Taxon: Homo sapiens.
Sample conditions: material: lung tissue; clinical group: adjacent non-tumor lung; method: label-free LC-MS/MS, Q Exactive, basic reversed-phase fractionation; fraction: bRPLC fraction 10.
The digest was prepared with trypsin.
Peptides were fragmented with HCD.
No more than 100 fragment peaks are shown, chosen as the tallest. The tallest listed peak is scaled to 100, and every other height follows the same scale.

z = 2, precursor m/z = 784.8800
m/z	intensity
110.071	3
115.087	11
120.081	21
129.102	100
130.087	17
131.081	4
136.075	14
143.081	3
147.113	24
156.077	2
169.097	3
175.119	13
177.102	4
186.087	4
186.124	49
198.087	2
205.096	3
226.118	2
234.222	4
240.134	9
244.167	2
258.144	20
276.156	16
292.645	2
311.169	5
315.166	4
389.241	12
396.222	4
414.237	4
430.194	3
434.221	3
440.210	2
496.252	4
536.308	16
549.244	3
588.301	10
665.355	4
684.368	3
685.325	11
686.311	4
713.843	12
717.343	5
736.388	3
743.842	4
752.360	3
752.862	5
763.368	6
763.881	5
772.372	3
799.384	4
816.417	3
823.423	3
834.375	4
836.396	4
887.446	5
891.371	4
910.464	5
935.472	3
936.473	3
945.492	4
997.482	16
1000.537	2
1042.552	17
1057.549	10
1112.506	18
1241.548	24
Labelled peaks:
115.087 a1
120.081 immonium F
129.102 y1-H2O
130.087 y1-NH3
143.081 b1
147.113 y1
186.124 internal-GK
258.144 y2-H2O
276.156 y2
311.169 b3-NH3
315.166 internal-GKE
389.241 y3
430.194 internal-GKED
440.210 b4-NH3
536.308 y4
665.355 y5
685.325 y12^2
713.843 y13^2
736.388 y6
823.423 y7
910.464 y8
997.482 y9
1112.506 y10
1241.548 y11
Best match: [Carbamyl]-VGKEDSSSAEFLEK
Posterior probability: 90%
Modifications: carbamylation on the N-terminus
Chemical formula: C66H105N17O27
Monoisotopic mass: 1567.7366 Da
Explained intensity: 67%
Measured neutral mass: 1567.745 Da
Stretches of unproven order: none